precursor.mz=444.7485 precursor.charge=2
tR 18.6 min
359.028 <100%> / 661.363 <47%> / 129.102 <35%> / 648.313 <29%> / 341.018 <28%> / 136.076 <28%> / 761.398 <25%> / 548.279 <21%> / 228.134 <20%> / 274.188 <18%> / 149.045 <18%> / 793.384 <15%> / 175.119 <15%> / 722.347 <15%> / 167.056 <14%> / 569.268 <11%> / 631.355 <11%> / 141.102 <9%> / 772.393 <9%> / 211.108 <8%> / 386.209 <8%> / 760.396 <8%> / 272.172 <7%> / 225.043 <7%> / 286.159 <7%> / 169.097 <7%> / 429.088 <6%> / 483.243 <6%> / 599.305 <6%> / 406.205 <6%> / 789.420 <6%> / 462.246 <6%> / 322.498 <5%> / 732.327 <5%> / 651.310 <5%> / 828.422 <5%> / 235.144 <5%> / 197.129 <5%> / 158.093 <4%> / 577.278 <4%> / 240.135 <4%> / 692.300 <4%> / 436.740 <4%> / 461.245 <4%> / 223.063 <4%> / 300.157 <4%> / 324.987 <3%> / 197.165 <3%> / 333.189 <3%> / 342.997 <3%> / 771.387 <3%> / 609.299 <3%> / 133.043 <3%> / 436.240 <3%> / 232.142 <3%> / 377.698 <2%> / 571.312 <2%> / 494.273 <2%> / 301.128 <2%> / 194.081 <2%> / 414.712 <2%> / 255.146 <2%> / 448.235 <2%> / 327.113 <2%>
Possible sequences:
#1 VQLSQTGR (prob. 0.99)
Molecular formula: C36H65N13O13; Backbone bonds with an ion: 7 of 7; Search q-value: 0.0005; Stretches of unproven order: none
Peak annotations:
359.028 <100%> = n/a / 661.363 <47%> = y6 / 129.102 <35%> = n/a / 648.313 <29%> = n/a / 341.018 <28%> = n/a / 136.076 <28%> = n/a / 761.398 <25%> = n/a / 548.279 <21%> = y5 / 228.134 <20%> = b2 / 274.188 <18%> = n/a / 149.045 <18%> = n/a / 793.384 <15%> = n/a / 175.119 <15%> = y1 / 722.347 <15%> = n/a / 167.056 <14%> = n/a / 569.268 <11%> = n/a / 631.355 <11%> = n/a / 141.102 <9%> = n/a / 772.393 <9%> = y7-NH3 / 211.108 <8%> = b2-NH3 / 386.209 <8%> = y7-H2O++ / 760.396 <8%> = n/a / 272.172 <7%> = n/a / 225.043 <7%> = n/a / 286.159 <7%> = n/a / 169.097 <7%> = n/a / 429.088 <6%> = n/a / 483.243 <6%> = n/a / 599.305 <6%> = n/a / 406.205 <6%> = n/a / 789.420 <6%> = y7 / 462.246 <6%> = n/a / 322.498 <5%> = n/a / 732.327 <5%> = n/a / 651.310 <5%> = n/a / 828.422 <5%> = n/a / 235.144 <5%> = n/a / 197.129 <5%> = n/a / 158.093 <4%> = y1-NH3 / 577.278 <4%> = n/a / 240.135 <4%> = n/a / 692.300 <4%> = n/a / 436.740 <4%> = n/a / 461.245 <4%> = y4 / 223.063 <4%> = n/a / 300.157 <4%> = n/a / 324.987 <3%> = n/a / 197.165 <3%> = n/a / 333.189 <3%> = y3 / 342.997 <3%> = n/a / 771.387 <3%> = n/a / 609.299 <3%> = n/a / 133.043 <3%> = n/a / 436.240 <3%> = precursor-NH3++ / 232.142 <3%> = y2 / 377.698 <2%> = n/a / 571.312 <2%> = n/a / 494.273 <2%> = n/a / 301.128 <2%> = n/a / 194.081 <2%> = n/a / 414.712 <2%> = n/a / 255.146 <2%> = n/a / 448.235 <2%> = n/a / 327.113 <2%> = n/a
Probably co-isolated: RFGTHYYSSGR [z=3] - 406.205 y4 | 462.246 b4 | 569.268 y5 | 599.305 b5 | 732.327 y6

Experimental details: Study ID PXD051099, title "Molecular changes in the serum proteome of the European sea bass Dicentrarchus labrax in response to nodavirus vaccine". Sample origin: Dicentrarchus labrax. Conditions of this sample: material: blood serum. Protein cleavage by trypsin. Mass spectrometer: Orbitrap Exploris 480.